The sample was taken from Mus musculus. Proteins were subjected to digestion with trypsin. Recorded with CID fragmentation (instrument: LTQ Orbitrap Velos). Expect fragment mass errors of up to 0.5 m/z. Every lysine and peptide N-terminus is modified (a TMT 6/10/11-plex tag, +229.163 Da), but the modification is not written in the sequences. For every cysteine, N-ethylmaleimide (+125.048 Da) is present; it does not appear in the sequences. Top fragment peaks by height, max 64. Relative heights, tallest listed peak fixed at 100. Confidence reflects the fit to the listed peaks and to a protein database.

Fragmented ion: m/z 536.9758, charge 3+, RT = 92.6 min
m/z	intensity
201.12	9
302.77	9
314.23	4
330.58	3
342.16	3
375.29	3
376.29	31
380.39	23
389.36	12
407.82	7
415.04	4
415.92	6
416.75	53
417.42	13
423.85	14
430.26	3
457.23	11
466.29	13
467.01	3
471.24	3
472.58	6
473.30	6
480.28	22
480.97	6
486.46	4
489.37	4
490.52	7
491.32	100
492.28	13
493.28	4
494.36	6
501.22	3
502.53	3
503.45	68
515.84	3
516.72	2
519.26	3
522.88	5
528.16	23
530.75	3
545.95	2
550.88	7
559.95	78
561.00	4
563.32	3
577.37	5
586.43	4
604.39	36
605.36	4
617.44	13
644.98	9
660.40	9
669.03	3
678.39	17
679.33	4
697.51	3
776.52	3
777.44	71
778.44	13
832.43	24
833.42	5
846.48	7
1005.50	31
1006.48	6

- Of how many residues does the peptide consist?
  The peptide is 9 residues long.

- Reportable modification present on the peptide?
  Nope.

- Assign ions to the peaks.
  y1	376.29
y2	491.32
y3	604.39
y3^2+	302.77
y4	832.43
y4^2+	416.75
y5^2+	466.29
b2	430.26
b3	577.37
b4	678.39
b5	777.44
b5^2+	389.36
b6	1005.50
b6^2+	503.45
b7^2+	559.95
b8^2+	617.44
y2-H2O	473.30
y3-H2O	586.43
y5-H2O^2+	457.23
b4-H2O	660.40
b5-H2O^2+	380.39
y2 isotope	492.28
y3 isotope	605.36
b4 isotope	679.33
b5 isotope	778.44
y4 isotope	833.42
b6 isotope	1006.48

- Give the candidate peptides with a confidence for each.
  SIFTVCLDK
Conf.: 99%